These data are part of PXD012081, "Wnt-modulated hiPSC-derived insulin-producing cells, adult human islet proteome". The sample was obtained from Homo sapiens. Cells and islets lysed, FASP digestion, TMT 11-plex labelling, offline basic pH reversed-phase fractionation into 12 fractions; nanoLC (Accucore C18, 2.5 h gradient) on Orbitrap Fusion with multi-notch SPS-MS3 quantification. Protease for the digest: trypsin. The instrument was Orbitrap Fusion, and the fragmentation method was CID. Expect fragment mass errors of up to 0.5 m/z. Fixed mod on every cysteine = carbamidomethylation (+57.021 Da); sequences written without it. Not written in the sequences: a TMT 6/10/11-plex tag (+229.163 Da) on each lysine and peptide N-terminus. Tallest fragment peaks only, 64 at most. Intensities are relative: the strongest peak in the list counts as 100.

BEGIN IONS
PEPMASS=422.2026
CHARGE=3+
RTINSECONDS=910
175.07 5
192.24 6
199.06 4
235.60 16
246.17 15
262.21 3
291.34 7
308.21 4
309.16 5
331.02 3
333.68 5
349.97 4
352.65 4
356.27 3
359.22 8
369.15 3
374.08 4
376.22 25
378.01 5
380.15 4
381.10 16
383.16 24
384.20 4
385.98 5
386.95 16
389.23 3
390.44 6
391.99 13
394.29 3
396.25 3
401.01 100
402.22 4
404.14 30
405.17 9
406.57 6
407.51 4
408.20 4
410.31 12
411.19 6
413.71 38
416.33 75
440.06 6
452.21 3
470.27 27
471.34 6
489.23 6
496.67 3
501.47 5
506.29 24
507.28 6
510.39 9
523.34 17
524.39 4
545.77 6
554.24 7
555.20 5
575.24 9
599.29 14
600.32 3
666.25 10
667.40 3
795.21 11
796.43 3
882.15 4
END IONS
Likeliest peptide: EFCESHAR
Assignment confidence: 0.99
PTMs: only the fixed ones; Calculated mass: 1263.5869 Da; Mass error: -0.7 ppm; Explained intensity: 39%; Backbone bonds with an ion: 7 of 7; Residues the ladder does not order: none
Assignments: y1 = 175.07 | y4++ = 235.60 | y2 = 246.17 | b1 = 359.22 | y6++ = 380.15 | y3 = 383.16 | y3 M+1 = 384.20 | prec-H2O+++ = 416.33 | y4 = 470.27 | y4 M+1 = 471.34 | b2 = 506.29 | b2 M+1 = 507.28 | b6++ = 510.39 | b7++ = 545.77 | y5 = 599.29 | y5 M+1 = 600.32 | b3 = 666.25 | b3 M+1 = 667.40 | b4 = 795.21